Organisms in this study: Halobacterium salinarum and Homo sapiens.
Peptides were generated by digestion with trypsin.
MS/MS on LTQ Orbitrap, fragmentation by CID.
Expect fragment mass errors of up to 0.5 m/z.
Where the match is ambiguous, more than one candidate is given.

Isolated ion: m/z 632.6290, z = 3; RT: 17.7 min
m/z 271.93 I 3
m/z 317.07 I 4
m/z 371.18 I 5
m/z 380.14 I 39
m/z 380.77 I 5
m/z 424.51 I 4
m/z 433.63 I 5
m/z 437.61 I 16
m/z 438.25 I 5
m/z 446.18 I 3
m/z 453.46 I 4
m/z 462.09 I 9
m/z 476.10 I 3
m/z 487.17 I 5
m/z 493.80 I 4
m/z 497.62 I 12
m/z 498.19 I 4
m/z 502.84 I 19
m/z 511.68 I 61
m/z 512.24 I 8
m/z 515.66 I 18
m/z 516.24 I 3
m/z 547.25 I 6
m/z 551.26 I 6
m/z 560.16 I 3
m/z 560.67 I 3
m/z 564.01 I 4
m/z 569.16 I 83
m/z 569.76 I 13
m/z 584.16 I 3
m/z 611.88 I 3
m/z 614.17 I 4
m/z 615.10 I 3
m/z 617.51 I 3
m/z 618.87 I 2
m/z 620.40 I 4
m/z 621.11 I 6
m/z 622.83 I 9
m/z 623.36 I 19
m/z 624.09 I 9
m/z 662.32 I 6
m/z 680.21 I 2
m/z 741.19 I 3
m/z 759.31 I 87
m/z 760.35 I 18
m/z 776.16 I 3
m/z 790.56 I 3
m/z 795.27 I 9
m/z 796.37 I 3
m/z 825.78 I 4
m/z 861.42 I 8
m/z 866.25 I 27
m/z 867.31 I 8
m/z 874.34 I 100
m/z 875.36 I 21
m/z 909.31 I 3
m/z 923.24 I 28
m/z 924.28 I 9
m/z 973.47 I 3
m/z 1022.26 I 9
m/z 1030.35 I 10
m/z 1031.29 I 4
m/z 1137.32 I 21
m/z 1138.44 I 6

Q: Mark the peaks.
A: 317.07 -> y3+ | 446.18 -> y4+ | 547.25 -> y5+ | 662.32 -> y6+ | 759.31 -> y7+ | 380.14 -> y7++ | 874.34 -> y8+ | 437.61 -> y8++ | 973.47 -> y9+ | 487.17 -> y9++ | 1030.35 -> y10+ | 515.66 -> y10++ | 551.26 -> y11++ | 795.27 -> b7+ | 866.25 -> b8+ | 923.24 -> b9+ | 462.09 -> b9++ | 1022.26 -> b10+ | 511.68 -> b10++ | 1137.32 -> b11+ | 569.16 -> b11++ | 825.78 -> b16++ | 861.42 -> b17++ | 741.19 -> y7-H2O+ | 502.84 -> b10-H2O++ | 760.35 -> y7+ isotope | 796.37 -> b7+ isotope | 867.31 -> b8+ isotope | 875.36 -> y8+ isotope | 924.28 -> b9+ isotope | 1031.29 -> y10+ isotope | 1138.44 -> b11+ isotope

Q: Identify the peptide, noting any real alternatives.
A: VHNTDDLAGVDPDTEAAR (99%)

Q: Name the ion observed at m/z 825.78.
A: m/z 825.78 = b16++; the first 16 residues (VHNTDDLAGVDPDTEA), charge 2+.

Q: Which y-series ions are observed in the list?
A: y3, y4, y5, y6, y7, y8, y9, y10 and y11.

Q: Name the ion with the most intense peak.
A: The peak at m/z 874.34 belongs to y8+, i.e. the last 8 residues (DPDTEAAR), charge 1+.